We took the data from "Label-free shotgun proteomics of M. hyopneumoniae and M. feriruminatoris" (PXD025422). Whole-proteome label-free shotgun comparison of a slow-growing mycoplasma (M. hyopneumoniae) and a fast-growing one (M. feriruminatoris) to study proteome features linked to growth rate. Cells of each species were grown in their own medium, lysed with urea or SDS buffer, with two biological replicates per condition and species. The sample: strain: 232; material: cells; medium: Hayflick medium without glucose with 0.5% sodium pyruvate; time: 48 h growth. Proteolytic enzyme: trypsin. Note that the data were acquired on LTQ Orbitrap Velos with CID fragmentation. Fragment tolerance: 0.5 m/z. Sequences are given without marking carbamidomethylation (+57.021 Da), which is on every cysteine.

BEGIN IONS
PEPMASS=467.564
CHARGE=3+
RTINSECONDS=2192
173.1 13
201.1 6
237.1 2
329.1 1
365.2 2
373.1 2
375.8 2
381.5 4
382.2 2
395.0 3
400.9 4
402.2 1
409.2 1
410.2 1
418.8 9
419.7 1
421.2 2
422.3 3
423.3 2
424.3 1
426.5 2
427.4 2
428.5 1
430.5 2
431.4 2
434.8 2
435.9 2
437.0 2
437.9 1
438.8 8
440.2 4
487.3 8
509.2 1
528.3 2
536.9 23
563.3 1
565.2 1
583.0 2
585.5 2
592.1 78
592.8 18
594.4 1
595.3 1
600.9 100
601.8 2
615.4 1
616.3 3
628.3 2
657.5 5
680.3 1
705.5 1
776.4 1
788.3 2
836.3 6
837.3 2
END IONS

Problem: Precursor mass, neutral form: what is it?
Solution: Computed: 1399.670 Da. Method: (m/z − 1.00728) × 3.

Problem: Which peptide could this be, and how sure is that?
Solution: SLQVHPDDQYAK
Confidence: near certain, 99%
Competing matches: none in contention

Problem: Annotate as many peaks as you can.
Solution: 173.1: a2; 400.9: y10+++; 418.8: y7++; 438.8: y11+++; 487.3: y8++; 536.9: y9++; 592.1: b10++ or y10-H2O++; 600.9: y10++; 657.5: y11++; 836.3: y7; 837.3: y7 isotope

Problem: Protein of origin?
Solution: Mannnose-6 phosphate isomerase (pmi, Q600G3, Mesomycoplasma hyopneumoniae), residues 93 to 104.

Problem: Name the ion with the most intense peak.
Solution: m/z 600.9: y10++, the last 10 residues (QVHPDDQYAK), charge 2+.